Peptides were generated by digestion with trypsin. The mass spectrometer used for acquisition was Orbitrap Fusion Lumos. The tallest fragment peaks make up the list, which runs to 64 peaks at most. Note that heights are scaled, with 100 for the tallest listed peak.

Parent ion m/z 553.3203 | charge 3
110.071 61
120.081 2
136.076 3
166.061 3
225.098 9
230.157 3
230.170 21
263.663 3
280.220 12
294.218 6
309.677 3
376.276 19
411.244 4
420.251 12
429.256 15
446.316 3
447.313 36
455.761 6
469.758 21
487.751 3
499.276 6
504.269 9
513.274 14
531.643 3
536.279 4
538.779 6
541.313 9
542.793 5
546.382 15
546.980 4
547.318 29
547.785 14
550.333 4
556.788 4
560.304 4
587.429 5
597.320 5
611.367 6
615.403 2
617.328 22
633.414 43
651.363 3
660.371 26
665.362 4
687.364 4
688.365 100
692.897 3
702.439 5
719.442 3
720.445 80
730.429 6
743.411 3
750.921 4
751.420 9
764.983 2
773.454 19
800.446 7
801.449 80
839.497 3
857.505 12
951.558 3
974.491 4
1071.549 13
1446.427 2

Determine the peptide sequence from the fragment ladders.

Precursor m/z 553.3203, charge 3+, neutral mass 1656.939 Da.

y-ion series, C-terminus onward, starting at 19.018 (water plus a proton):
y1 376.276: +357.258 = K(+229.16)
y2 447.313: +71.037 = A
y3 546.382: +99.069 = V
y4 633.414: +87.032 = S
y5 720.445: +87.031 = S
y6 857.505: +137.060 = H
Delta mass, final y ion to intact peptide (MH+): 800.44 = a stretch that the mass alone does not identify

b-ion series, N-terminus onward, starting at 1.007 (a proton):
b ion 560.304: +559.297 = a stretch that the mass alone does not identify
b ion 617.328: +57.024 = G
b ion 688.365: +71.037 = A
b ion 801.449: +113.084 = L/I

Sequence with mass gaps: <559.297>GALHSSVAK(tmt). I and L are not distinguished.

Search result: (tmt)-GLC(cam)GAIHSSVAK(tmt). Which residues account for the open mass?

Gap 559.297 -> (tmt)-GLC(cam) (559.299)
Whole peptide: calculated 1656.939 Da, measured 1656.939.

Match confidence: 99%
Ion assignments: 110.071 -> Imm-H | 225.098 -> internal HS | 230.170 -> whole tag | 376.276 -> y1 | 420.251 -> y6-18(2+) | 429.256 -> y6(2+) | 447.313 -> y2 | 469.758 -> b7(2+) | 504.269 -> b8-18(2+) | 513.274 -> b8(2+) | 541.313 -> y9-17(2+) | 546.382 -> y3 | 547.318 -> parent-18(3+) | 547.785 -> b9-18(2+) | 556.788 -> b9(2+) | 560.304 -> b3 | 597.320 -> b10-18(2+) | 615.403 -> y4-18 | 617.328 -> b4 | 633.414 -> y4 | 660.371 -> a5 | 688.365 -> b5 | 702.439 -> y5-18 | 720.445 -> y5 | 773.454 -> a6 | 801.449 -> b6 | 839.497 -> y6-18 | 857.505 -> y6